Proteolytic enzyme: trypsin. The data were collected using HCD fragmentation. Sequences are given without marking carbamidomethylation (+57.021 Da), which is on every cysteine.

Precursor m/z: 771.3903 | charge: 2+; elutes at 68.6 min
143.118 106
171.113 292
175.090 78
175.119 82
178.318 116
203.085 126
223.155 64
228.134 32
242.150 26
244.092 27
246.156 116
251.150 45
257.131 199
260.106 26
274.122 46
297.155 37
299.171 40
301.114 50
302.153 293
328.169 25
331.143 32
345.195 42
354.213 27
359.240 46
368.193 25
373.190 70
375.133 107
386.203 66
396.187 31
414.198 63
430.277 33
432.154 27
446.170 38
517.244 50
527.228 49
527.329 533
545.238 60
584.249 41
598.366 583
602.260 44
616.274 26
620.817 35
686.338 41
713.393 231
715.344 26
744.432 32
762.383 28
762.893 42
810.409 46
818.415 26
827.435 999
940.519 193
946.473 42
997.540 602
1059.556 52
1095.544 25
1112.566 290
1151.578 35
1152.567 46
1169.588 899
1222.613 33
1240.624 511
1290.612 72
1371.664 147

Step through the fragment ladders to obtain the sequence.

Precursor record: m/z 771.3903 | charge 2+ | neutral mass 1540.766 Da.

With water plus a proton (19.018) as the starting point, the y ladder from the C-terminus reads:
y1 175.119: +156.101 = R
y2 246.156: +71.037 = A
y3 359.240: +113.084 = L/I
y4 430.277: +71.037 = A
y5 527.329: +97.052 = P
y6 598.366: +71.037 = A
y7 713.393: +115.027 = D
y8 827.435: +114.042 = N
y9 940.519: +113.084 = L/I
y10 997.540: +57.021 = G
y11 1112.566: +115.026 = D
y12 1169.588: +57.022 = G
y13 1240.624: +71.036 = A
y14 1371.664: +131.040 = M
Going from the last y ion to the whole peptide (MH+): 170.11 = maybe A + V, or G + L/I; order not shown

b ladder (N-terminus first), start = proton (1.007):
b2 171.113: +170.106 = maybe A + V, or G + L/I; order not shown
b3 302.153: +131.040 = M
b4 373.190: +71.037 = A
b6 545.238: +172.048 = maybe D + G; order not shown
b7 602.260: +57.022 = G
b8 715.344: +113.084 = L/I

These steps get as far as [gap 170.106]MAGDGLNDAPALAR, leaving the gaps open. I and L are not distinguished.

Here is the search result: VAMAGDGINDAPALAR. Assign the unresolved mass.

VA accounts for the 170.106 gap (calc. 170.106).
Calculated mass 1540.767 Da; observed 1540.766 Da.

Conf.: very strong, 99%
Ion assignments: 175.119: y1+; 246.156: y2+; 359.240: y3+; 430.277: y4+; 527.329: y5+; 598.366: y6+; 713.393: y7+; 827.435: y8+; 940.519: y9+; 997.540: y10+; 1112.566: y11+; 1169.588: y12+; 1240.624: y13+; 620.817: y13++; 1371.664: y14+; 686.338: y14++; 171.113: b2+; 302.153: b3+; 373.190: b4+; 545.238: b6+; 602.260: b7+; 715.344: b8+; 810.409: y8-NH3+; 1095.544: y11-NH3+; 1151.578: y12-H2O+; 1152.567: y12-NH3+; 1222.613: y13-H2O+; 527.228: b6-H2O+; 584.249: b7-H2O+; 143.118: a2+; 345.195: a4+; 517.244: a6+; 762.383: precursor-H2O++; 175.090: int(AM-CO); 203.085: int(AM); 228.134: int(IN); 244.092: int(AGD); 260.106: int(MAG); 274.122: int(AMA); 301.114: int(NDA); 331.143: int(AMAG); 375.133: int(MAGD); 414.198: int(INDA)